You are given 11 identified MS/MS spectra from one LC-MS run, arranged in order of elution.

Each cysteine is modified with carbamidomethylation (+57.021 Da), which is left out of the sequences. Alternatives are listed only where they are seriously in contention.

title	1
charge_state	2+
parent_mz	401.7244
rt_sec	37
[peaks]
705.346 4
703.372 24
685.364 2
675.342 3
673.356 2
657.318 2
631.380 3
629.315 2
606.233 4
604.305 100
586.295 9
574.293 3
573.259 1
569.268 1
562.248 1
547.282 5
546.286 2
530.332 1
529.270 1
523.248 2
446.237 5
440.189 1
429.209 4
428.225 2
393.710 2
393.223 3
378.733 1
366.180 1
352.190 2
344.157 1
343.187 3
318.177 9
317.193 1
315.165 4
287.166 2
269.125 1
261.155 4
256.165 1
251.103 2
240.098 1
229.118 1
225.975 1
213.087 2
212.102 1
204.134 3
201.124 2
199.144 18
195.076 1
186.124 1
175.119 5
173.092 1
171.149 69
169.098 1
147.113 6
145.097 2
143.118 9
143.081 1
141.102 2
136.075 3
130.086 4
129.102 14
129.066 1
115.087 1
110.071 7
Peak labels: 147.113 y1 +K | 204.134 y2 +G | 261.155 y3 +G | 318.177 y4 +G | 446.237 y5 +Q | 547.282 y6 +T | 604.305 y7 +G | 703.372 y8 +V | 352.190 y8(2+) | 199.144 b2 +VV | 256.165 b3 +G | 129.102 y1-H2O | 130.086 y1-NH3 | 186.124 y2-H2O | 429.209 y5-NH3 | 529.270 y6-H2O | 586.295 y7-H2O | 685.364 y8-H2O | 343.187 y8-H2O(2+) | 171.149 a2 | 344.157 internal GTQG
Peptide matches:
1) VVGTQGGGK (99%)

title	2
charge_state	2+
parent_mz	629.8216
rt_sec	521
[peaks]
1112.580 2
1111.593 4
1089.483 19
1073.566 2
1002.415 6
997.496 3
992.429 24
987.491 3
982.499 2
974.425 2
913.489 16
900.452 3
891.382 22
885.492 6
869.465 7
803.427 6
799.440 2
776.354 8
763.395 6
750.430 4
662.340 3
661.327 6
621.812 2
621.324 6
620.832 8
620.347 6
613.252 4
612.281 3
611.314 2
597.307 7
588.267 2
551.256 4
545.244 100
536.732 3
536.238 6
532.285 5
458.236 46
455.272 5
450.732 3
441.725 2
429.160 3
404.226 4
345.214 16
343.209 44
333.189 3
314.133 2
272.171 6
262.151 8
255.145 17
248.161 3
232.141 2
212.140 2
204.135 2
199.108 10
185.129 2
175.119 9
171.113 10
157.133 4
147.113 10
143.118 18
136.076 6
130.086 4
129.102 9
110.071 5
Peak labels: 175.119 y1 +R | 262.151 y2 +S | 662.340 y6 | 763.395 y7 +T | 900.452 y8 +H | 450.732 y8(2+) | 987.491 y9 +S | 597.307 b6 | 997.496 b10 | 458.236 y4-H2O | 441.725 y8-H2O(2+) | 110.071 imm(H)
Peptide matches:
1) SALSHTVSVDSR (99%)
Likely interfering peptide: GIPTDDEQATGR/2 at m/z 630.30, with 171.113 b2 | 232.141 y2 | 333.189 y3 | 404.226 y4 | 532.285 y5 | 661.327 y6 | 776.354 y7 | 891.382 y8 | 992.429 y9 | 1089.483 y10

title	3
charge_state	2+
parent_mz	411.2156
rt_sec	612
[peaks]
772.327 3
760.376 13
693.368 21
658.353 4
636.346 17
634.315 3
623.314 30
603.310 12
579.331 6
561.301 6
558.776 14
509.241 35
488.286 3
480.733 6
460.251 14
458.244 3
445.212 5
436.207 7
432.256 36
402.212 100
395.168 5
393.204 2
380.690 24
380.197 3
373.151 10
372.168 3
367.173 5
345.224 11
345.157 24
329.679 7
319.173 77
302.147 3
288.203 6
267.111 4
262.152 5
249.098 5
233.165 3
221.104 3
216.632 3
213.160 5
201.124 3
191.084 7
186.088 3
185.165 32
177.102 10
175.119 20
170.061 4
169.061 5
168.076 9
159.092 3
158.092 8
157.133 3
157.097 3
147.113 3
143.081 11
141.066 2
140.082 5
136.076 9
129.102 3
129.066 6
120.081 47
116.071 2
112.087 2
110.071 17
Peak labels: 175.119 y1 +R | 262.152 y2 +S | 319.173 y3 +G | 432.256 y4 +I | 216.632 y4(2+) | 636.346 y6 +GF | 693.368 y7 +G | 186.088 b2 +QG | 302.147 y3-NH3 | 168.076 b2-H2O | 169.061 b2-NH3 | 372.168 b4-H2O | 373.151 b4-NH3 | 158.092 a2 | 402.212 p-H2O(2+) | 112.087 imm(R-NH3) | 120.081 imm(F)
Peptide matches:
1) QGGFIGSR (99%)

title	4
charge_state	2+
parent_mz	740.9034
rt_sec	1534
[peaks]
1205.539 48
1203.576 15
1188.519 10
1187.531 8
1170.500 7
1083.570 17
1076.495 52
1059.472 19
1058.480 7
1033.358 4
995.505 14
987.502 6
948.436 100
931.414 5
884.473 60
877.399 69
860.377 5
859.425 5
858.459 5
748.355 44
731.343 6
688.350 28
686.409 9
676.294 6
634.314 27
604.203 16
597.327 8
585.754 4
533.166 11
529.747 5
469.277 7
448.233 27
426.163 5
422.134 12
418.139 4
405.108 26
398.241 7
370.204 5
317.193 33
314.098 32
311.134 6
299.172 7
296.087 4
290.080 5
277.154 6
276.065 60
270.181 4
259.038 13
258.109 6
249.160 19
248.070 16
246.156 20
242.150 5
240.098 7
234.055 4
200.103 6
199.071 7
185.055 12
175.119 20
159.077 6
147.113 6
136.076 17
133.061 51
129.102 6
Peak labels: 147.113 y1 +K | 688.350 y6 | 884.473 y8 +PV | 1083.570 y10 +AQ | 270.181 b3 +VGL | 398.241 b4 +Q | 469.277 b5 +A | 995.505 y9-NH3 | 129.102 a2
Peptide matches:
1) VGLQAQPVPDETVK (90%)
Likely interfering peptide: DCEQAENWMAAR/2 at m/z 740.80, with 175.119 y1 | 246.156 y2 | 276.065 b2 | 317.193 y3 | 405.108 b3 | 448.233 y4 | 533.166 b4 | 604.203 b5 | 634.314 y5 | 748.355 y6 | 877.399 y7 | 948.436 y8 | 1076.495 y9 | 1205.539 y10

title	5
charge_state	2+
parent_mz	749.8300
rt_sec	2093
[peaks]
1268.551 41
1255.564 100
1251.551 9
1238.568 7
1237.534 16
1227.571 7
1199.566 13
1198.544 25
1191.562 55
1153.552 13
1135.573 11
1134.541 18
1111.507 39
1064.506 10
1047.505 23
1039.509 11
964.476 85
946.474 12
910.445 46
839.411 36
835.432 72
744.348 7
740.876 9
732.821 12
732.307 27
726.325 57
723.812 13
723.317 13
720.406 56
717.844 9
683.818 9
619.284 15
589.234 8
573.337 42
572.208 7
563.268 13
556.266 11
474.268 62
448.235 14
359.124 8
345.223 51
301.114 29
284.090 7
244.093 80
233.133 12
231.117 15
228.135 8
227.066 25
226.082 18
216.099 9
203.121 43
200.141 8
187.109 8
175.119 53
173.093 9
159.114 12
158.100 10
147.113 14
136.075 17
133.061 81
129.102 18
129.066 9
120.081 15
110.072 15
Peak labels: 175.119 y1 +R | 345.223 y3 +GL | 474.268 y4 +E | 573.337 y5 +V | 720.406 y6 +F | 835.432 y7 +D | 964.476 y8 +E | 1111.507 y9 +M[Oxidation] | 1198.544 y10 +S | 1255.564 y11 +G | 244.093 b2 +DQ | 301.114 b3 +G | 1047.505 y9-CH4SO | 1134.541 y10-CH4SO | 1191.562 y11-CH4SO | 619.284 y11-H2O(2+) | 226.082 b2-H2O | 227.066 b2-NH3 | 284.090 b3-NH3 | 216.099 a2 | 120.081 imm(F)
Peptide matches:
1) DQGSM[Oxidation]EDFVEGLR (99%)

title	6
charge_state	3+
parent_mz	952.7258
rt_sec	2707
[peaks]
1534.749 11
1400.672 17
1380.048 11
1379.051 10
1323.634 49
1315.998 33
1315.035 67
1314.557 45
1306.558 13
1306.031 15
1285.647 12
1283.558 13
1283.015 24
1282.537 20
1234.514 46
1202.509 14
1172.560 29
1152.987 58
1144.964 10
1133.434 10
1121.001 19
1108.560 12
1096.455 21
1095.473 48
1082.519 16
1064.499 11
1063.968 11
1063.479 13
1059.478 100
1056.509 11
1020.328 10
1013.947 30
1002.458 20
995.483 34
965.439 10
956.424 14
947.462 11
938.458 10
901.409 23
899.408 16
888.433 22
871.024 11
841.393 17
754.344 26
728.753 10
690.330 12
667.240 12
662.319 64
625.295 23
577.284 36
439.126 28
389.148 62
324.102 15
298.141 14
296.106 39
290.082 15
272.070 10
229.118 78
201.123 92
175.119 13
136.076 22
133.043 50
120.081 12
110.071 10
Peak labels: 175.119 y1 +R | 625.295 y5 | 754.344 y6 +E | 901.409 y7 +F | 1002.458 y8 +T | 1059.478 y9 +G | 1172.560 y10 +I | 1285.647 y11 +L | 1400.672 y12 +D | 841.393 y15(2+) +GSH | 956.424 y17(2+) +DD | 1095.473 y19(2+) +YD | 1152.987 y20(2+) +D | 1234.514 y21(2+) +Y | 1379.051 y23(2+) +EC | 229.118 b2 +VE | 389.148 b3 +C | 667.240 b5 +YD | 728.753 b12(2+) | 938.458 y8-CH4SO | 995.483 y9-CH4SO | 1108.560 y10-CH4SO | 1202.509 y21-CH4SO(2+) | 201.123 a2 | 272.070 internal EC-H2O | 290.082 internal EC | 296.106 internal CY-CO | 324.102 internal CY | 439.126 internal CYD | 110.071 imm(H) | 120.081 imm(F) | 133.043 imm(C(cam)) | 136.076 imm(Y)
Peptide matches:
1) VECYDYDDDGSHDLIGTFETTM[Oxidation]TR (99%)

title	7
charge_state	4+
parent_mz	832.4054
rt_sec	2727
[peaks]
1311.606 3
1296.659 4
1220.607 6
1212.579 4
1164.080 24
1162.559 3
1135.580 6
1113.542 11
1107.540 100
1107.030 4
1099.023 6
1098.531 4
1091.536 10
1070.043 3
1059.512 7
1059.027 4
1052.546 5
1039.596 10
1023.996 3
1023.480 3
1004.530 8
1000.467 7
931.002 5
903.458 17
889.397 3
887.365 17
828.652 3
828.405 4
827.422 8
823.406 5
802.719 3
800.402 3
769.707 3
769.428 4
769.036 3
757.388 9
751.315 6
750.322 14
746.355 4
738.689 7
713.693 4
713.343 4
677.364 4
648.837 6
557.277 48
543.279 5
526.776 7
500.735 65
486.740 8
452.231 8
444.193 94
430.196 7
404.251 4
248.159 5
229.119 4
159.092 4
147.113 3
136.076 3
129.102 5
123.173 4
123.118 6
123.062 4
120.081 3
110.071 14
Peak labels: 147.113 y1 +K | 248.159 y2 +T | 404.251 y4 +GV | 677.364 y6 +SW | 903.458 y8 +PE | 452.231 y8(2+) | 1091.536 y10 +ST | 1023.480 y19(2+) | 1059.027 y20(2+) +A | 1107.540 y21(2+) +P | 738.689 y21(3+) | 1164.080 y22(2+) +L | 1220.607 y23(2+) +I | 750.322 b5 | 887.365 b6 +H | 444.193 b6(2+) | 1000.467 b7 +I | 500.735 b7(2+) | 1113.542 b8 +L | 557.277 b8(2+) | 713.343 b12(2+) | 1212.579 b21(2+) | 129.102 y1-H2O | 1098.531 y21-H2O(2+) | 1099.023 y21-NH3(2+) | 110.071 imm(H) | 136.076 imm(Y) | 159.092 imm(W)
Peptide matches:
1) RDYWEHILPASGRPNCPSVSTPESWGVTK (90%)

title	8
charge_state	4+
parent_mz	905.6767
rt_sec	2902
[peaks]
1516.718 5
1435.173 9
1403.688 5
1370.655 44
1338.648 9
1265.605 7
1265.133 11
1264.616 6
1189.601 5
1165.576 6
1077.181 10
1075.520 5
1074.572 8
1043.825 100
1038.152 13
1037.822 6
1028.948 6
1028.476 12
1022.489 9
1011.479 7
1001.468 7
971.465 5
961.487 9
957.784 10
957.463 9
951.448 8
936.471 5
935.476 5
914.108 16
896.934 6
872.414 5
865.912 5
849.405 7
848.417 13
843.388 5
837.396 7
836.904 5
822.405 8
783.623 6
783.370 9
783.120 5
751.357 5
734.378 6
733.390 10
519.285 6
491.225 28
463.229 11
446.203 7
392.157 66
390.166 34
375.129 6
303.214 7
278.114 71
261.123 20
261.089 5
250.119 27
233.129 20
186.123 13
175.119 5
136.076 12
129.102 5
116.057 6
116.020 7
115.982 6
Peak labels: 303.214 y2 +RK | 519.285 y4 +TD | 733.390 y6 +VD | 848.417 y7 +D | 961.487 y8 +I | 1074.572 y9 +L | 1189.601 y10 +D | 836.904 y15(2+) | 1264.616 y23(2+) | 1370.655 y25(2+) +PD | 914.108 y25(3+) | 1435.173 y26(2+) +E | 1516.718 y27(2+) +Y | 1011.479 y27(3+) | 1043.825 y28(3+) +P | 278.114 b2 +NY | 392.157 b3 +N | 491.225 b4 +V | 129.102 y1-H2O | 751.357 y13-NH3(2+) | 261.089 b2-NH3 | 375.129 b3-NH3 | 250.119 a2 | 463.229 a4 | 233.129 internal PY-CO | 261.123 internal PY | 390.166 internal PYE | 136.076 imm(Y)
Peptide matches:
1) NYNVPYEPDAM[Oxidation]VRPEVGPGEEADLIDVDTDRK (99%)

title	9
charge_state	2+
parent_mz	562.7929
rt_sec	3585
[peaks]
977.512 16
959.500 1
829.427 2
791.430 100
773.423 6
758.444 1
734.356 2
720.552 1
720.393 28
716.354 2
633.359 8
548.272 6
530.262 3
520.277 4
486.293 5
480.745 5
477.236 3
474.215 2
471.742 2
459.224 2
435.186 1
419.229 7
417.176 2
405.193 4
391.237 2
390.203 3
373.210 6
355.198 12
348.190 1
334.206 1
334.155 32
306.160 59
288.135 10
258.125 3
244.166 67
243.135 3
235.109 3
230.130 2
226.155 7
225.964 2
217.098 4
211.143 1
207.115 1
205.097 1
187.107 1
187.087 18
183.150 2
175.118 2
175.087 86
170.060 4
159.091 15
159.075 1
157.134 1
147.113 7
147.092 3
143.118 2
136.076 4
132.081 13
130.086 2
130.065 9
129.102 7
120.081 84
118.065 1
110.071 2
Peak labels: 147.113 y1 +K | 244.166 y2 +P | 373.210 y3 +E | 486.293 y4 +L | 633.359 y5 +F | 720.393 y6 +S | 791.430 y7 +A | 977.512 y8 +W | 334.155 b2 +FW | 405.193 b3 +A | 129.102 y1-H2O | 130.086 y1-NH3 | 226.155 y2-H2O | 355.198 y3-H2O | 773.423 y7-H2O | 959.500 y8-H2O | 480.745 y8-NH3(2+) | 474.215 b4-H2O | 306.160 a2 | 159.075 internal AS | 207.115 internal SF-CO | 217.098 internal SF-H2O | 230.130 internal WA-CO | 235.109 internal SF | 243.135 internal LE | 258.125 internal WA | 348.190 internal SFL | 390.203 internal FLE | 419.229 internal ASFL | 477.236 internal SFLE | 120.081 imm(F) | 159.091 imm(W)
Peptide matches:
1) FWASFLEPK (99%)

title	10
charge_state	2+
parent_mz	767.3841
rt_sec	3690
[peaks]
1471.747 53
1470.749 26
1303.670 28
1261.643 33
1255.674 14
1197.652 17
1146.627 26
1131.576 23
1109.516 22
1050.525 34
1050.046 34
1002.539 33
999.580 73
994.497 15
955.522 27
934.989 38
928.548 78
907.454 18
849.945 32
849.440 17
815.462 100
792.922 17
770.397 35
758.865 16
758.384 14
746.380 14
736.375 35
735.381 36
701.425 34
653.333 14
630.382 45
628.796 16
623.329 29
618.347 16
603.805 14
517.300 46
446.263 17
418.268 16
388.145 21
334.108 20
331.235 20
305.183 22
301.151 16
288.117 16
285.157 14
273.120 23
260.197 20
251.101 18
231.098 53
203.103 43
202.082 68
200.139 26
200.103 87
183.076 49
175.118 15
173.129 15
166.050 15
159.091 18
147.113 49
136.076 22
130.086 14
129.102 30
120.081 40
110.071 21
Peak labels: 147.113 y1 +K | 260.197 y2 +L | 331.235 y3 +A | 446.263 y4 +D | 517.300 y5 +A | 630.382 y6 +L | 701.425 y7 +A | 815.462 y8 +N | 928.548 y9 +L | 999.580 y10 +A | 1146.627 y11 +M[Oxidation] | 1261.643 y12 +D | 202.082 b2 +SN | 273.120 b3 +A | 388.145 b4 +D | 129.102 y1-H2O | 130.086 y1-NH3 | 1197.652 y12-CH4SO | 735.381 p-CH4SO(2+) | 758.384 p-H2O(2+) | 758.865 p-NH3(2+) | 334.108 internal ADM[Oxidation]
Peptide matches:
1) SNADM[Oxidation]ALNALADALK (99%)
Likely interfering peptide: AQTEGINISEDALSHLAEIGTK/3 at m/z 766.39, with 200.103 b2 | 301.151 b3 | 305.183 y3 | 418.268 y4 | 618.347 y6 | 955.522 y9 | 1470.749 y14

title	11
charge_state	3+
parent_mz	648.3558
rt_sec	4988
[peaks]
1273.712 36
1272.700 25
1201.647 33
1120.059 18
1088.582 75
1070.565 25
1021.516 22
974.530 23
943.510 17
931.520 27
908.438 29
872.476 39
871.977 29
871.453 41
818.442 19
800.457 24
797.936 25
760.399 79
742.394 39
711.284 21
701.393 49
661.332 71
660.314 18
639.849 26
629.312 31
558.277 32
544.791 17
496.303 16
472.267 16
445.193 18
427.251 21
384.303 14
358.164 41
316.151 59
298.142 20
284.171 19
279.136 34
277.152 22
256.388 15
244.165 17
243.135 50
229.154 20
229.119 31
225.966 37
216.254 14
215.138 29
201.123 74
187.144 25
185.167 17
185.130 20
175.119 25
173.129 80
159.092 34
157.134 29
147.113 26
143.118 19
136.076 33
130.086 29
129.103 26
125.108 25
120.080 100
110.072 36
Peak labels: 147.113 y1 +K | 284.171 y2 +H | 661.332 y5 +TEF | 760.399 y6 +V | 974.530 y8 +TL | 1088.582 y9 +N | 544.791 y9(2+) | 1201.647 y10 +I | 1272.700 y11 +A | 871.977 y15(2+) | 201.123 b2 +LS | 316.151 b3 +D | 558.277 b5 +LE | 742.394 b7 +LA | 1070.565 b10 +INT | 129.103 y1-H2O | 130.086 y1-NH3 | 298.142 b3-H2O | 173.129 a2 | 157.134 internal LA-CO | 185.130 internal LA | 187.144 internal TL-CO | 215.138 internal TL | 229.119 internal DL | 243.135 internal LE | 445.193 internal SDLE | 110.072 imm(H) | 120.080 imm(F) | 872.476 y15(2+) M+1 | 1273.712 y11 M+1
Peptide matches:
1) LSDLELAINTLVTEFHK (99%)

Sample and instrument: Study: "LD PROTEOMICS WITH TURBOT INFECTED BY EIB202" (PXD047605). Organism(s): Scophthalmus maximus. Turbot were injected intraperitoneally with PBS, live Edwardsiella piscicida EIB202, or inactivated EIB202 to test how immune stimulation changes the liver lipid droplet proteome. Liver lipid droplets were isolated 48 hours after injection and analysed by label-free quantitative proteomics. The sample: material: liver lipid droplets; time: 48 hours post-injection; treatment: PBS injection (control). The peptides result from digestion with trypsin. Which instrument and fragmentation? Q Exactive HF and HCD.